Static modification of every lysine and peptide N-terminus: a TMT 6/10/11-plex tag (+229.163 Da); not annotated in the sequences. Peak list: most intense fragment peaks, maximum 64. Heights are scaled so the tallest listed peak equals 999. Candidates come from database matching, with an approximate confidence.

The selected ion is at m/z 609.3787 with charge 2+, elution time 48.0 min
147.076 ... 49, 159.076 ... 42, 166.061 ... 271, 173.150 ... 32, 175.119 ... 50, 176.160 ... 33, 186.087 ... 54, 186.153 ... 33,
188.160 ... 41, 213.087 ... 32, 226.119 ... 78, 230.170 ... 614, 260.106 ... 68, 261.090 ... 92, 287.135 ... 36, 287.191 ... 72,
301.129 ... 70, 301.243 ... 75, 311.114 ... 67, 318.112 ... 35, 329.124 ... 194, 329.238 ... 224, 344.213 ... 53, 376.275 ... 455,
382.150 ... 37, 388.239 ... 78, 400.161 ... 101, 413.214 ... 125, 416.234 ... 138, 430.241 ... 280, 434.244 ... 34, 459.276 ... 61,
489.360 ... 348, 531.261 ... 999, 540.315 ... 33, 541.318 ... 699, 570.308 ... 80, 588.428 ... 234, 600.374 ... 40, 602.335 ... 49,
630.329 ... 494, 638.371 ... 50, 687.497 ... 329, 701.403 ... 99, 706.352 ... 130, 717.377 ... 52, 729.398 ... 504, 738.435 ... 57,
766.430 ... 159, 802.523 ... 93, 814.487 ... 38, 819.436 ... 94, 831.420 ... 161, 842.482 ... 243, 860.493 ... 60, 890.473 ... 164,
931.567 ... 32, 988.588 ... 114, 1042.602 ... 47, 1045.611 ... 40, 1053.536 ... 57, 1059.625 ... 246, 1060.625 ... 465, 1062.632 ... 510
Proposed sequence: GEDVVLK (prob. 99%)
Molecular formula: C49[13C]8H98N10[15N]2O16
Monoisotopic mass: 1216.7433 Da
Mass error: -0.4 ppm
Share of listed intensity explained: 47%
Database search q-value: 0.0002
Species: Drosophila melanogaster
Neutral mass: 1216.743 Da
Order not fixed by the main ion series: none
Matched peaks:
intact tag	230.170
b1	287.191
y1	376.275
a2	388.239
b2	416.234
y2	489.360
b3	531.261
y3	588.428
prec-18^2	600.374
a4	602.335
b4	630.329
y4	687.497
a5	701.403
b5	729.398
y5	802.523
a6	814.487
b6	842.482
y6	931.567

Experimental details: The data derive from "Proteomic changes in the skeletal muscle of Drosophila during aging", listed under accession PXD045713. Material from Drosophila melanogaster was analysed. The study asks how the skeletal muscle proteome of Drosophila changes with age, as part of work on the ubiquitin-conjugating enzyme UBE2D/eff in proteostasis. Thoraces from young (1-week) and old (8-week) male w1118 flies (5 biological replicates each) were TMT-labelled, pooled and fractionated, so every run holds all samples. Proteolytic enzyme: trypsin. Mass spectrometer: Orbitrap Fusion. Fragmentation method: HCD.